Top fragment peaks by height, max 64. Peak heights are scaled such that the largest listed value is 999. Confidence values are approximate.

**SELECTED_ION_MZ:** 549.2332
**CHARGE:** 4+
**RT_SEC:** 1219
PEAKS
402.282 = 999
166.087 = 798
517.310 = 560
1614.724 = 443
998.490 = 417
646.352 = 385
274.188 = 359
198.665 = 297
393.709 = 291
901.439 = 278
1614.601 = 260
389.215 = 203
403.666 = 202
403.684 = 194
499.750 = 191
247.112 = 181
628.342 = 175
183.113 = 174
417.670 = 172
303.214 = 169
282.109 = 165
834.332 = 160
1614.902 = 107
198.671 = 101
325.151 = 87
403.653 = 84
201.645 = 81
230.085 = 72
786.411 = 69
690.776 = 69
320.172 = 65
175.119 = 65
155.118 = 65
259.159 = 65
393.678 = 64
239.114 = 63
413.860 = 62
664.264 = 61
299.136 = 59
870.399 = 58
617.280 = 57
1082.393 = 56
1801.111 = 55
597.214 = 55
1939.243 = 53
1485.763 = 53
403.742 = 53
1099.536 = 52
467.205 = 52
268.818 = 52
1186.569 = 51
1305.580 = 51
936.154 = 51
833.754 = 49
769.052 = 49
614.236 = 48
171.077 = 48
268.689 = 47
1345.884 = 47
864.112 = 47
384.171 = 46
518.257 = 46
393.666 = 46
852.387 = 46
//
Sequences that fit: {"VM(+15.99)HTQC(+57.02)HSTPDS(+79.97)AEDVRK": "99%"}
PTMs: oxidation on M2, carbamidomethylation on C6 and phosphorylation on S12; Theoretical neutral mass: 2192.8980 Da; Error: +2.6 ppm; Share of listed intensity explained: 46%; Precursor neutral mass: 2192.904 Da; Order not shown by the fragments: V1-M2, T4-A13, R17-K18
Labelled peaks:
183.113  b2-CH4SO+
201.645  y3++
239.114  internal HT
247.112  b2+
259.159  y4++
303.214  y2+
320.172  b3-CH4SO+
384.171  b3+
393.709  y7-H3PO4++
402.282  y3+
467.205  b4-H2O+
499.750  y9-H3PO4++
517.310  y4+
628.342  y5-H2O+
646.352  y5+
786.411  y7-H3PO4+
901.439  y8-H3PO4+
998.490  y9-H3PO4+
1099.536  y10-H3PO4+
1186.569  y11-H3PO4+

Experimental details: Enzyme: trypsin. Instrument used: Q Exactive HF. Fragmentation used: CID.